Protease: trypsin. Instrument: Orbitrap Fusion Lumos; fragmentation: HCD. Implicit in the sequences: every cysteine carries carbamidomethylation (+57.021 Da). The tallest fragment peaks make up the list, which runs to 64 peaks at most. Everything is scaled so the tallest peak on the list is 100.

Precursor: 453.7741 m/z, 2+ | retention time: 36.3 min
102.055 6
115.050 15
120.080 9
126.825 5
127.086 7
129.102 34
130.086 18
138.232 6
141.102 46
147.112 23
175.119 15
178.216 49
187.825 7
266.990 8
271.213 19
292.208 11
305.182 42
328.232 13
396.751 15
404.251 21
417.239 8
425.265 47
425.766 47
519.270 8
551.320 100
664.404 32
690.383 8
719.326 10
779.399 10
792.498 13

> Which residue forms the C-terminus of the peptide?
K (lysine).

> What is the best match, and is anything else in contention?
1. K(+114.04)IFVGTK - near certain, 99%

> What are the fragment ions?
imm F 120.080
y1-H2O 129.102
y1-NH3 130.086
y1 147.112
y3 305.182
a2 328.232
y4 404.251
y5 551.320
y6 664.404

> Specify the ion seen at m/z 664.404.
Peak at m/z 664.404, assigned y6: the last 6 residues (IFVGTK), charge 1+.

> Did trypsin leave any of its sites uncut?
Missed cleavages: none.

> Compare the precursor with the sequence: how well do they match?
With a calculated m/z of 453.7740, the error comes to +0.2 ppm.